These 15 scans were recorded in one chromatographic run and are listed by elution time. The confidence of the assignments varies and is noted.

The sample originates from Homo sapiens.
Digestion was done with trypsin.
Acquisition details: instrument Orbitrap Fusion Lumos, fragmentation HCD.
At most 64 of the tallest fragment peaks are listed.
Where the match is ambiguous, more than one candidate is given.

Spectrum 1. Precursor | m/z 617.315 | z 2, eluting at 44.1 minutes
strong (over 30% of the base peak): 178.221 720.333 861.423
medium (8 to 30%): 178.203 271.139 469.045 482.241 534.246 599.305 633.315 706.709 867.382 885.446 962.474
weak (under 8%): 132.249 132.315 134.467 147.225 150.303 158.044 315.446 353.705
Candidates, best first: {"ASLK(+114.04)WETER": "90%"}
Monoisotopic mass: 1232.6149 Da; Bond coverage: 3 of 8
What each peak is:
534.246 y4
720.333 y5
962.474 y6

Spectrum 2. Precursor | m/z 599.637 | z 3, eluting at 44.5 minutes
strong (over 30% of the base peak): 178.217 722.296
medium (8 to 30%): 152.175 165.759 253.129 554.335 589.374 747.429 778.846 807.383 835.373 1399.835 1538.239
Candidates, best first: {"RFEEC(+57.02)ISQSAVK(+114.04)TK": "80%", "RFEEC(+57.02)ISQSAVKTK(+114.04)": "5%"}
What each peak is, assuming the first:
589.374 y4
747.429 y6
722.296 b5
835.373 b6
807.383 a6

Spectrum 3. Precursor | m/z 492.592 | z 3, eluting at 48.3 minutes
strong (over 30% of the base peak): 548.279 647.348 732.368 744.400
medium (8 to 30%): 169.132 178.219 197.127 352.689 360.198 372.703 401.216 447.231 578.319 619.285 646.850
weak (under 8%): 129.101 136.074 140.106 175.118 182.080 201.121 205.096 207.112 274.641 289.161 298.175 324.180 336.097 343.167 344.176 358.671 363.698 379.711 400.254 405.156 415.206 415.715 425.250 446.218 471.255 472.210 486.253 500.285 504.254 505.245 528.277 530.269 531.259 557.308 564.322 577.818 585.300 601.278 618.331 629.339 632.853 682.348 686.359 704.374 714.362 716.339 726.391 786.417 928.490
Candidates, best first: {"FGGK(+114.04)DIPVTSANR": "99%"}
Monoisotopic mass: 1474.7528 Da; Bond coverage: 10 of 12
What each peak is:
175.118 y1
289.161 y2
360.198 y3
447.231 y4
548.279 y5
274.641 y5++
647.348 y6
324.180 y6++
744.400 y7
372.703 y7++
205.096 b2
504.254 b4
619.285 b5
732.368 b6
928.490 b8
530.269 y5-H2O
629.339 y6-H2O
726.391 y7-H2O
363.698 y7-H2O++
601.278 b5-H2O
714.362 b6-H2O
585.300 b11-H2O++
704.374 a6
169.132 internal-PV-CO
197.127 internal-PV
201.121 internal-VT
298.175 internal-PVT
471.255 internal-K(+114.04)DI
528.277 internal-GK(+114.04)DI

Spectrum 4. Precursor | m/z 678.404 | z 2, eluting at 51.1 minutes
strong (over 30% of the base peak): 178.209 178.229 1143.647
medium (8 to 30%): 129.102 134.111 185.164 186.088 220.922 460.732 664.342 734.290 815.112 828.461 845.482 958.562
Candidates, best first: {"LVNAIQQK(+114.04)LSK": "85%"}
Monoisotopic mass: 1354.7932 Da; Bond coverage: 3 of 10
What each peak is:
845.482 y6
958.562 y7
1143.647 y9
129.102 y1-H2O
828.461 y6-NH3
185.164 a2

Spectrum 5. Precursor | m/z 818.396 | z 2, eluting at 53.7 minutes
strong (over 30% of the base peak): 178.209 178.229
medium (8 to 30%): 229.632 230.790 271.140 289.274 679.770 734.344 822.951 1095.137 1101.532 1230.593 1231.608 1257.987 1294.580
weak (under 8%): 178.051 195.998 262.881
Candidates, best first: {"VK(+114.04)EGM(+15.99)NIVEAMER": "55%"}
What each peak is:
734.344 y6
1294.580 y11
1101.532 y10-CH4SO

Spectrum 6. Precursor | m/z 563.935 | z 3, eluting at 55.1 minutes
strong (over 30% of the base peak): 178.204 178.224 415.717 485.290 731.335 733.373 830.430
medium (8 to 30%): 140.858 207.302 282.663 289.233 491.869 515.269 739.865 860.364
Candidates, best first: {"K(+114.04)GWNMEPPSSDISK": "60%"}
What each peak is:
733.373 y7
830.430 y8
415.717 y8++
731.335 b5
860.364 b6

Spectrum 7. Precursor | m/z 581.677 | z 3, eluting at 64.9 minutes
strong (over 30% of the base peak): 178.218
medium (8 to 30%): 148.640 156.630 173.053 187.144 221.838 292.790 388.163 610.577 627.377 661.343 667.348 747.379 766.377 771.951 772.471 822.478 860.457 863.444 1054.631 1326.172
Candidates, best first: {"VTDLFIGKK(+114.04)PIELR": "50%", "VTDLFIGK(+114.04)KPIELR": "40%"}
What each peak is, assuming the first:
627.377 y5
1054.631 y8
771.951 y12++
822.478 y13++

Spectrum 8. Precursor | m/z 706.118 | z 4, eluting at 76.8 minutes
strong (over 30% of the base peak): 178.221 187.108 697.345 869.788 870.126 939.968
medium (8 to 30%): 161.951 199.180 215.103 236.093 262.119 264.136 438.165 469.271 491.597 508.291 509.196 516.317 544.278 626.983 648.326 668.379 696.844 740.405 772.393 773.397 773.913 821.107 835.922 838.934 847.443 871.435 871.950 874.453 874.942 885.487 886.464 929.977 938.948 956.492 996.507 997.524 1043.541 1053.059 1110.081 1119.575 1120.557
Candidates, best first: {"DVFNQLLIHAALNC(+57.02)TSSVHK(+114.04)NVAR": "90%"}
Monoisotopic mass: 2820.4453 Da; Bond coverage: 8 of 23
What each peak is:
469.271 y7++
835.922 y14++
871.435 y15++
939.968 y16++
626.983 y16+++
996.507 y17++
1053.059 y18++
869.788 y22+++
215.103 b2
668.379 b12++
187.108 a2
870.126 y22+++ isotope

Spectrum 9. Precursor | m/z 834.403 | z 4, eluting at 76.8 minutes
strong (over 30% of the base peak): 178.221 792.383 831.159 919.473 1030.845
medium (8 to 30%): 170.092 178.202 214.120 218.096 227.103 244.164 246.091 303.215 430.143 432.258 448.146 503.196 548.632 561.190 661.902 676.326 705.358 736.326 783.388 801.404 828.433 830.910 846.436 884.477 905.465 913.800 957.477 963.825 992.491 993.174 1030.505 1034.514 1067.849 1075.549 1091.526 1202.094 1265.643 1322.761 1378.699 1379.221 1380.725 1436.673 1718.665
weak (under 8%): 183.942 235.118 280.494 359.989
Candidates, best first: {"NMDSMPELQKLQQLK(+114.04)DETGELSSADEKR": "50%", "NMDSMPELQK(+114.04)LQQLKDETGELSSADEKR": "40%"}
What each peak is, assuming the first:
303.215 y2
432.258 y3
705.358 y6
792.383 y7
905.465 y8
1034.514 y9
1091.526 y10
1436.673 y13
1265.643 y21++
1378.699 y23++
919.473 y23+++
1030.505 y26+++
246.091 b2
448.146 b4
430.143 b4-H2O
561.190 b5-H2O
218.096 a2
1030.845 y26+++ isotope

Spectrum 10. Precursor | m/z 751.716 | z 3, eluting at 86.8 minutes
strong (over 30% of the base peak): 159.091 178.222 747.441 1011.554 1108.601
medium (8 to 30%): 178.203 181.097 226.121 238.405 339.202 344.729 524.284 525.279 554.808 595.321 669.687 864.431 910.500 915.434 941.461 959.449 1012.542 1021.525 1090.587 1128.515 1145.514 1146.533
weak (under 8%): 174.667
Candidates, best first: {"(-17.03)-QGLK(+114.04)AYSNWPTYPQLYVK": "90%"}
Monoisotopic mass: 2252.1266 Da; Bond coverage: 6 of 17
What each peak is:
747.441 y6
910.500 y7
1011.554 y8
1108.601 y9
554.808 y9++
524.284 b4
595.321 b5
1090.587 y9-H2O
1128.515 b9-NH3
226.121 internal-PQ
339.202 internal-PQL
159.091 imm. W

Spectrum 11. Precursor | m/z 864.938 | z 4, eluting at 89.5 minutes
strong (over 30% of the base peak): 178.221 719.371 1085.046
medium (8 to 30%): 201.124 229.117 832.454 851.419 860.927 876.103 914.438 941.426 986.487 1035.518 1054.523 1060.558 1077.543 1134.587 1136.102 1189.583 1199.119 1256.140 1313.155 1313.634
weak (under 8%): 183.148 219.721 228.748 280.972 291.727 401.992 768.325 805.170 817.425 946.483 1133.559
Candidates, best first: {"DLIDEGHAATQLVNQLHDVVVENNLSDK(+114.04)QK": "85%", "DLIDEGHAATQLVNQLHDVVVENNLSDKQK(+114.04)": "5%"}
Monoisotopic mass: 3455.7281 Da; Bond coverage: 8 of 29
What each peak is, assuming the first:
719.371 y5
832.454 y6
946.483 y7
1060.558 y8
1189.583 y9
229.117 b2
1035.518 b19++
1085.046 b20++
1134.587 b21++
1199.119 b22++
1256.140 b23++
1313.155 b24++
860.927 y14-H2O++
851.419 b16-NH3++
201.124 a2

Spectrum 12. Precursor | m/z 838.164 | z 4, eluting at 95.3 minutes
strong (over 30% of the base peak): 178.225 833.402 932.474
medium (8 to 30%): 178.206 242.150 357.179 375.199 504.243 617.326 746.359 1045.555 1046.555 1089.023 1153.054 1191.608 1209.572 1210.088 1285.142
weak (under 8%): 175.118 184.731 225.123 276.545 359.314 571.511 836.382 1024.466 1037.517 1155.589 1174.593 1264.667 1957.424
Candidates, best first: {"LQDFYDSTAGK(+114.04)FNHPEIVQLVSELEAER": "90%"}
Monoisotopic mass: 3348.6262 Da; Bond coverage: 11 of 27
What each peak is:
175.118 y1
375.199 y3
617.326 y5
746.359 y6
833.402 y7
932.474 y8
1045.555 y9
242.150 b2
357.179 b3
504.243 b4
1089.023 b18++
1153.054 b19++
1209.572 b20++
1155.589 y10-H2O
225.123 b2-NH3
1046.555 y9 isotope

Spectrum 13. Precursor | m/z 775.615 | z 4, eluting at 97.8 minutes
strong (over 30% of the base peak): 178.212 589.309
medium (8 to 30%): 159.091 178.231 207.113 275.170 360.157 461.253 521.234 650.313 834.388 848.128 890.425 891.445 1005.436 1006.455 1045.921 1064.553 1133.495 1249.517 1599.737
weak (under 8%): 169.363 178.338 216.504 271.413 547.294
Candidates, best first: {"SFIK(+114.04)DYPVVSIEDPFDQDDWGAWQK": "90%"}
Monoisotopic mass: 3098.4298 Da; Bond coverage: 7 of 24
What each peak is:
275.170 y2
461.253 y3
589.309 y5
890.425 y7
1005.436 y8
1133.495 y9
1064.553 b8
207.113 a2
360.157 internal-DPF
521.234 internal-K(+114.04)DY
159.091 imm. W

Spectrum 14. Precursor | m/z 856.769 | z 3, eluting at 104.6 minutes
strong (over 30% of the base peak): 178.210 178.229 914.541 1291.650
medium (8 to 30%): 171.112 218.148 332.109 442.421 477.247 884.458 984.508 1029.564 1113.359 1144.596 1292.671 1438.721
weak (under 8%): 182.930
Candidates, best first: {"GLSEDVSISK(+114.04)FFDDPMLLELAK": "90%"}
Monoisotopic mass: 2567.2829 Da; Bond coverage: 9 of 21
What each peak is:
218.148 y2
914.541 y8
1029.564 y9
1144.596 y10
1291.650 y11
1438.721 y12
884.458 y14++
984.508 y16++
171.112 b2
332.109 internal-SED
477.247 internal-SK(+114.04)F

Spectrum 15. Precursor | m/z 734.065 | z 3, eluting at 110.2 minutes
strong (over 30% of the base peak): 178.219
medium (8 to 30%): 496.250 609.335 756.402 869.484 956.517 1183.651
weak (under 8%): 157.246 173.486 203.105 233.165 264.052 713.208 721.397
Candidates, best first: {"FLDSK(+114.04)IAQNLSIFLSSFR": "90%"}
Monoisotopic mass: 2199.1688 Da; Bond coverage: 6 of 17
What each peak is:
496.250 y4
609.335 y5
756.402 y6
869.484 y7
956.517 y8
1183.651 y10
233.165 a2